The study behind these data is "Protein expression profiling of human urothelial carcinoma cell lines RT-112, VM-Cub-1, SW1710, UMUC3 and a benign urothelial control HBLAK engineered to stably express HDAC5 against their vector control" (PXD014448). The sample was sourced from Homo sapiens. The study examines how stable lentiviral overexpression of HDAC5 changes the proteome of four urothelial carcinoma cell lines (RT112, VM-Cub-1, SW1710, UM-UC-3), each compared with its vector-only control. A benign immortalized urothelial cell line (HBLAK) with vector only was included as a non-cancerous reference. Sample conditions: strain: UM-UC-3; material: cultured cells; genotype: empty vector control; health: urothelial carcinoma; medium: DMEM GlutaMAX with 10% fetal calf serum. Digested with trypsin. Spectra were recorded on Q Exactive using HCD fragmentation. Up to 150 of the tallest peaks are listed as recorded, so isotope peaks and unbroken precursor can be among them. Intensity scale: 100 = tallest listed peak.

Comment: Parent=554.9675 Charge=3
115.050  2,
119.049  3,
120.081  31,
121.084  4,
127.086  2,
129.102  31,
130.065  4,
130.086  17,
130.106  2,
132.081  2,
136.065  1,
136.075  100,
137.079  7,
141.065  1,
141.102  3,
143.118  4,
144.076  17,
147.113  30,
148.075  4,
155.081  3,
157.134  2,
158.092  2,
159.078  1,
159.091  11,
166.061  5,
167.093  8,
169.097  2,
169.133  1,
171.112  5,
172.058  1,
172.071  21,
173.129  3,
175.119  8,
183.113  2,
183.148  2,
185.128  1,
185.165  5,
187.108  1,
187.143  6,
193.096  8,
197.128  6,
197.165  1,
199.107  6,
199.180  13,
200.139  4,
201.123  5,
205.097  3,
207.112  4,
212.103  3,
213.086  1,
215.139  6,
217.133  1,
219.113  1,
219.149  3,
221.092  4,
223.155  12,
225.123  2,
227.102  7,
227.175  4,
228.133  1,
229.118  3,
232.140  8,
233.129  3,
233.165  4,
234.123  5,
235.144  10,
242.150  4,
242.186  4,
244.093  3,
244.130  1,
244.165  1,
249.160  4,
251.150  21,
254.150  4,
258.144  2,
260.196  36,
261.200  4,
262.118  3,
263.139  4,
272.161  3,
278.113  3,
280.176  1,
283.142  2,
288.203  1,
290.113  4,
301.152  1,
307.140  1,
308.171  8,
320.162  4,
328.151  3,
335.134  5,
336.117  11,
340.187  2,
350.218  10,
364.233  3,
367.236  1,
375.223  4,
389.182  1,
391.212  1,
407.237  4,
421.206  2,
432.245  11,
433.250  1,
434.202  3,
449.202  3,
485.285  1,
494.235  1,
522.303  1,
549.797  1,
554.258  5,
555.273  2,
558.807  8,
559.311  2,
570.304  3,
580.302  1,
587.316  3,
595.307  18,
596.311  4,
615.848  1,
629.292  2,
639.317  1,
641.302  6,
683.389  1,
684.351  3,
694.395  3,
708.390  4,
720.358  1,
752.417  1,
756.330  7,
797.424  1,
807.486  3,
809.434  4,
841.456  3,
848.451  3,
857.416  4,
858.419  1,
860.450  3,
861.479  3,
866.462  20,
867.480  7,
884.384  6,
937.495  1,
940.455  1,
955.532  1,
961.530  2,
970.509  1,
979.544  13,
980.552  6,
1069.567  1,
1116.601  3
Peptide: (+57.02)-GGYVLHIGTIYGDLK
Assignment confidence: 85%
Elemental formula: C77H119N19O22; Bond coverage: 14 of 14; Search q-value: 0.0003; Precursor neutral mass: 1661.881 Da
What each peak is: 147.11: y1 +K; 260.20: y2 +L; 375.22: y3 +D; 432.25: y4 +G; 595.31: y5 +Y; 708.39: y6 +I; 809.43: y7 +T; 866.46: y8 +G; 979.54: y9 +I; 1116.60: y10 +H; 558.81: y10++; 115.05: b1 +(+57.02)-G; 172.07: b2 +G; 335.13: b3 +Y; 434.20: b4 +V; 684.35: b6 +LH; 797.42: b7 +I; 129.10: y1-H2O; 130.09: y1-NH3; 242.19: y2-H2O; 848.45: y8-H2O; 961.53: y9-H2O; 549.80: y10-H2O++; 937.50: b9-H2O; 144.08: a2; 307.14: a3; 141.07: internal GT-H2O; 143.12: internal IG-CO; 159.08: internal GT; 171.11: internal IG; 187.14: internal TI-CO; 193.10: internal GY-CO; 197.13: internal TI-H2O; 201.12: internal DL-CO; 215.14: internal TI; 221.09: internal GY; 223.16: internal LH-CO; 229.12: internal DL; 235.14: internal YV-CO; 251.15: internal LH; 254.15: internal IGT-H2O; 263.14: internal YV; 272.16: internal IGT; 308.17: internal HIG; 320.16: internal GYV; 336.12: internal YGD; 350.22: internal VLH; 364.23: internal LHI; 449.20: internal IYGD; 136.08: Y immonium; 130.11: y1-H2O isotope; 137.08: Y immonium isotope; 261.20: y2 isotope; 433.25: y4 isotope; 559.31: y10++ isotope; 596.31: y5 isotope; 980.55: y9 isotope